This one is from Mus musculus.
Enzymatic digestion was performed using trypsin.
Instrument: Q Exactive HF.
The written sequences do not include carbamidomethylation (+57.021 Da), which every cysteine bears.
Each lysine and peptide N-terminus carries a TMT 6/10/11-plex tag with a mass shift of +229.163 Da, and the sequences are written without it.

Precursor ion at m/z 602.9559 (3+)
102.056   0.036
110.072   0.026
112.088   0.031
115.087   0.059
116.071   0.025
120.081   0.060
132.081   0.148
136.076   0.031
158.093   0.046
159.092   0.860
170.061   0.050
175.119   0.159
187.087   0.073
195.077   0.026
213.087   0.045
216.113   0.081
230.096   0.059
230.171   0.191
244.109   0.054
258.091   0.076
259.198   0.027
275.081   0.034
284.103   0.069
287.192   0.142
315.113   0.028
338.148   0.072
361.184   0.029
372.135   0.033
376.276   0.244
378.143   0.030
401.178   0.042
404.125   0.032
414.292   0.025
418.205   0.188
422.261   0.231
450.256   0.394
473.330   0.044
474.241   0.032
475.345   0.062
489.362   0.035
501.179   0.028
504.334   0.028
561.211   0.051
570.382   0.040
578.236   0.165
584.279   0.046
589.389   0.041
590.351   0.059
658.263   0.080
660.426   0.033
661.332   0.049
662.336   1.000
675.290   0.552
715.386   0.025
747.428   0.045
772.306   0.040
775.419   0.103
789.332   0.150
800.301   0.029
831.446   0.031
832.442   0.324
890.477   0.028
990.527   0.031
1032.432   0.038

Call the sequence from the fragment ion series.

The neutral mass is 1805.846 Da for the 3+ precursor at m/z 602.9559.

y fragments, read from the C-terminus, starting with one water and one proton (19.018):
y1 175.119: +156.101 = R
y? 361.184: +186.065 = possibly W, or A + D, or E + G
y? 418.205: +57.021 = G
y? 578.236: +160.031 = C(+57.02)
y? 675.290: +97.054 = P
y? 789.332: +114.042 = N
y? 1032.432: +243.100 = possibly D + Q, or E + N, or G + W
From the last y ion to the intact peptide (MH+): 774.42 = an open gap

b series, N-terminal residue first, counted from a proton (1.007):
b1 287.192: +286.185 = G with the terminal +229.16
b2 450.256: +163.064 = Y
b4 662.336: +212.080 = possibly D + P
b5 775.419: +113.083 = L/I
b6 832.442: +57.023 = G

Between the cleavages of b 832.442 and y 789.332, by the precursor mass: 186.09 = W

That gives GY[212.080 Da]LGWNPCG[186.065 Da]R; these steps do not settle the rest. Mass does not tell L from I, so L stands for either.

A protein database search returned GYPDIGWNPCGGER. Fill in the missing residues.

212.080: PD, 212.080 by calculation
186.065: GE, 186.064 by calculation
Calculated mass 1805.836 Da; observed 1805.846 Da.

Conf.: 99%
Peaks accounted for: E immonium 102.056 | R-NH3 immonium 112.088 | Y immonium 136.076 | y1-NH3 158.093 | W immonium 159.092 | y1 175.119 | int PD 213.087 | int GW-CO 216.113 | int PC-CO 230.096 | tag ion 230.171 | int GW 244.109 | int PC 258.091 | a1 259.198 | int CGG 275.081 | b1 287.192 | int PCG 315.113 | y6++ 338.148 | y3 361.184 | int NPC 372.135 | y4-NH3 401.178 | int CGGE 404.125 | y4 418.205 | a2 422.261 | b2 450.256 | int PCGGE 501.179 | y5-NH3 561.211 | y5 578.236 | y6-NH3 658.263 | b4 662.336 | y6 675.290 | a5 747.428 | y7-NH3 772.306 | b5 775.419 | y7 789.332 | b6 832.442 | y9 1032.432